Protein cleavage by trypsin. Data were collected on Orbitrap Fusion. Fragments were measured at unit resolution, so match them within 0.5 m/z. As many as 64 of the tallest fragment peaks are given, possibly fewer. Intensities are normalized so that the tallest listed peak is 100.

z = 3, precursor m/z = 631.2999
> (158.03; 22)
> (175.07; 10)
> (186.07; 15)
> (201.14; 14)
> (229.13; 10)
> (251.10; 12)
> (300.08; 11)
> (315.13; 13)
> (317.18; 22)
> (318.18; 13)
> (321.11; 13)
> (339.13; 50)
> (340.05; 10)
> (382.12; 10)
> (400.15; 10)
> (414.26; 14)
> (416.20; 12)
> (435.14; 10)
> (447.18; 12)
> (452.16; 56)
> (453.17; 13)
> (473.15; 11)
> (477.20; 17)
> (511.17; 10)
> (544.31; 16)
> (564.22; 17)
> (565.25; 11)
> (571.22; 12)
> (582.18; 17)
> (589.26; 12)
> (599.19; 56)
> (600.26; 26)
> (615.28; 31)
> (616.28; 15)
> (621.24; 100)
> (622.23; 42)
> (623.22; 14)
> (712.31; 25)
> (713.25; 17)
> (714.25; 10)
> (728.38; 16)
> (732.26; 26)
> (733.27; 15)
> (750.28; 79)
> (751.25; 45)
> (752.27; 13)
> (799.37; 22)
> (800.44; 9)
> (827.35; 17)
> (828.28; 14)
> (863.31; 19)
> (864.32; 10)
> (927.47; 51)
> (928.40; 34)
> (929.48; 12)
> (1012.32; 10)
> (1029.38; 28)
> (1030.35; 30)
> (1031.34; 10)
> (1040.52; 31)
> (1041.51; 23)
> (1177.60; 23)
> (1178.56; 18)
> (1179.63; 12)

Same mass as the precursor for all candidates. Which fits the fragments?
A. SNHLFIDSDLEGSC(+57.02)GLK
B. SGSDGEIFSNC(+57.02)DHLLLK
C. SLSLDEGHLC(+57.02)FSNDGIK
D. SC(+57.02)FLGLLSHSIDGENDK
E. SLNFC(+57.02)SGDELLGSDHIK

SNHLFIDSDLEGSC(+57.02)GLK, listed as A.

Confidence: very high
Identified fragments:
317.18,y3 +GLK
477.20,y4 +C(+57.02)
564.22,y5 +S
621.24,y6 +G
750.28,y7 +E
863.31,y8 +L
339.13,b3 +SNH
452.16,b4 +L
599.19,b5 +F
712.31,b6 +I
827.35,b7 +D
414.26,b7++
1029.38,b9 +SD
732.26,y7-H2O
321.11,b3-H2O
435.14,b4-NH3
571.22,a5
799.37,a7
300.08,y3-NH3 or b5++
453.17,b4 isotope
600.26,b5 isotope
622.23,y6 isotope
751.25,y7 isotope
864.32,y8 isotope